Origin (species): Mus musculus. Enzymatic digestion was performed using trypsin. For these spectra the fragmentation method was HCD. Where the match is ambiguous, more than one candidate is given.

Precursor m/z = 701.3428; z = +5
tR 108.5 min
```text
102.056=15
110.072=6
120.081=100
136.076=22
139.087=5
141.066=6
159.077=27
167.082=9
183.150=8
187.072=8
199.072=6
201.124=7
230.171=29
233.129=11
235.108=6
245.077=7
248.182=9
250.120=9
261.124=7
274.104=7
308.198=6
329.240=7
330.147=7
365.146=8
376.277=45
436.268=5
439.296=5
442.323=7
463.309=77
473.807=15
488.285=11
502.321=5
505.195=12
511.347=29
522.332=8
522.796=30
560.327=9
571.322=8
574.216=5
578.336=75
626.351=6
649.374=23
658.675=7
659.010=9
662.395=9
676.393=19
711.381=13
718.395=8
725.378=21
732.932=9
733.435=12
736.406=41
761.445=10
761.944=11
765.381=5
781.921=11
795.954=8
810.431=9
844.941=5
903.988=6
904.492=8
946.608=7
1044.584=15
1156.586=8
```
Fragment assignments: 376.277 is y1 +K[+229.1629], 463.309 is y2 +S, 578.336 is y3 +D, 649.374 is y4 +A, 736.406 is y5 +S, 329.240 is b1 +[+229.1629]-V, 442.323 is b2 +L, 488.285 is b6^2, 725.378 is b10^2, 781.921 is b11^2 +L, 810.431 is b12^2 +G, 560.327 is y3-H2O, 718.395 is y5-H2O, 511.347 is b3-H3PO4, 439.296 is b6-H3PO4^2, 1044.584 is b7-H3PO4, 522.796 is b7-H3PO4^2, 571.322 is b8-H3PO4^2, 676.393 is b10-H3PO4^2, 732.932 is b11-H3PO4^2, 761.445 is b12-H3PO4^2, 844.941 is b13-H2O^2, 141.066 is internal SA-H2O, 159.077 is internal SA, 187.072 is internal AD, 201.124 is internal LS, 233.129 is internal PY-CO, 245.077 is internal ED, 261.124 is internal PY, 274.104 is internal GSE, 308.198 is internal PPL, 505.195 is internal PYED, 102.056 is imm E, 120.081 is imm F, 136.076 is imm Y, 230.171 is intact tag, 733.435 is b11-H3PO4^2 13C, 761.944 is b12-H3PO4^2 13C
Best hit: [+229.1629]-VLS[+79.9663]PLRS[+79.9663]PPLLGSES[+79.9663]PYEDFLSADSK[+229.1629]
Est. probability: 55%
Alternatives: [+229.1629]-VLS[+79.9663]PLRS[+79.9663]PPLLGS[+79.9663]ESPYEDFLSADSK[+229.1629] 40%; [+229.1629]-VLS[+79.9663]PLRS[+79.9663]PPLLGSESPY[+79.9663]EDFLSADSK[+229.1629] 5%
The site of the modification is ambiguous.
Taxon: Mus musculus
Precursor neutral mass: 3501.678 Da